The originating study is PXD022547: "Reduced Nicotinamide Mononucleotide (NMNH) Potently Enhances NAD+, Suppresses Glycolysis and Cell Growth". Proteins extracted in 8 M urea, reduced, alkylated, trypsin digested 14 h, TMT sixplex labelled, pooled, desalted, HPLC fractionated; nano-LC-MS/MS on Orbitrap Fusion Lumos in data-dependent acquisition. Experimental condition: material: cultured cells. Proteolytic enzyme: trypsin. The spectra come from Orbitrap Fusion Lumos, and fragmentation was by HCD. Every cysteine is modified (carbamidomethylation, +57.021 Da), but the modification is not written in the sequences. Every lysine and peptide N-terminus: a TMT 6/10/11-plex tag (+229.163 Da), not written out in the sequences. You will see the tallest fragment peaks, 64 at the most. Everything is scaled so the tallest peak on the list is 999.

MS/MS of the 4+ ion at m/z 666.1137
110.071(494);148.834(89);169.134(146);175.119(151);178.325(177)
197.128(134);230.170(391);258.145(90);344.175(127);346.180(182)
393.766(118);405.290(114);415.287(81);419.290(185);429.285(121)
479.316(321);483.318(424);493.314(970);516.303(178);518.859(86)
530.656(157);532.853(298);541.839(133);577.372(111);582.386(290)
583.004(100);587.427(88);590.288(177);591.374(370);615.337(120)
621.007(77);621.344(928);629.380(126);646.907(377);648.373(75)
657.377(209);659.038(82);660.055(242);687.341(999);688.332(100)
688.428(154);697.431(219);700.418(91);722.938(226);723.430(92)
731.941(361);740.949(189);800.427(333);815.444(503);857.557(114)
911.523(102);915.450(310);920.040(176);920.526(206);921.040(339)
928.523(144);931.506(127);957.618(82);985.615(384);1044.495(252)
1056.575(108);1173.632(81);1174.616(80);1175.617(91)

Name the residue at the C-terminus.
Arginine, R.

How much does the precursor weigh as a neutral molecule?
The neutral mass is 2660.426 Da, from (m/z − 1.00728) × 4.

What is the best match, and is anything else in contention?
1) KLHQVVETSHEDLPASQER - 99%

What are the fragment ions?
110.071 immonium H, 175.119 y(1)+, 230.170 cleaved tag, 344.175 y(6)++, 419.290 b(3)++, 483.318 b(4)++, 532.853 b(5)++, 582.386 b(6)++, 583.004 b(11)+++, 587.427 b(1)+, 590.288 y(5)+, 621.344 b(12)+++, 646.907 b(7)++, 659.038 b(13)+++, 687.341 y(6)+, 688.428 b(8)-H2O++, 697.431 b(8)++, 731.941 b(9)-H2O++, 740.949 b(9)++, 800.427 y(7)+, 915.450 y(8)+, 931.506 b(12)++, 1044.495 y(9)+

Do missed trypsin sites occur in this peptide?
Number missed: 1, directly after K1.

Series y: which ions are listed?
y1, y5, y6, y7, y8 and y9.

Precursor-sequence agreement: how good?
The theoretical m/z is 666.1145, which gives an error of -1.2 ppm.